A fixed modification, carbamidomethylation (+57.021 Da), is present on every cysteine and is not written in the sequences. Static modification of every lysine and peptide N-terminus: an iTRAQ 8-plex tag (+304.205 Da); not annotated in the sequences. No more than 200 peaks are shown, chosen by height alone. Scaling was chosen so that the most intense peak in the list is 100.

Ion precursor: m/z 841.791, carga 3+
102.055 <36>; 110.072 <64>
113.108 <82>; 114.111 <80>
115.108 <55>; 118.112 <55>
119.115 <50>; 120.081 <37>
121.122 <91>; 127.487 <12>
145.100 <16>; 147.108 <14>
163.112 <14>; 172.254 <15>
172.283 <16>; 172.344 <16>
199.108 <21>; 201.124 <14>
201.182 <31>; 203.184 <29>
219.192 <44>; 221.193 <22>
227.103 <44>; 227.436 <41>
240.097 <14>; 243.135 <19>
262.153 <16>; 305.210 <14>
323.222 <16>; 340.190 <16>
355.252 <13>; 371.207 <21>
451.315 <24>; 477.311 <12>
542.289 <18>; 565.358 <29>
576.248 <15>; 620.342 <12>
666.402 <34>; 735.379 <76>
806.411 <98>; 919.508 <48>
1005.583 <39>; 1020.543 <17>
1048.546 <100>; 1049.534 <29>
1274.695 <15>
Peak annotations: y1 +K = 451.32, y2 +N = 565.36, y3 +T = 666.40, y6 +PEL = 1005.58, b3 +SLD = 620.34, b4 +D = 735.38, b5 +A = 806.41, b6 +L = 919.51, b7 +E = 1048.55, b9 +LI = 1274.70, a7 = 1020.54, PE-CO internal = 199.11, PE internal = 227.10, immonium E = 102.06, cleaved tag = 305.21, reporter = 113.11, reporter = 114.11, reporter = 115.11, reporter = 118.11, reporter = 119.12, reporter = 121.12
Possible sequences:
1. SLDDALELIEDPELTNK (0.99)
Mods: only the fixed ones; Molecular formula: C96[13C]14H183N25[15N]2O39; Theoretical neutral mass: 2522.3577 Da; Explained intensity: 64%; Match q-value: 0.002; Residues whose order the peaks leave open: S1-D3, E10-D11, P12-L14

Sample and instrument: The origin of the sample is Capra hircus. Experimental condition: strain: Anhui white goat; material: ovary; itraq mix: prepubertal and pubertal ovaries. Digestion enzyme: trypsin. Data were collected on Q Exactive HF.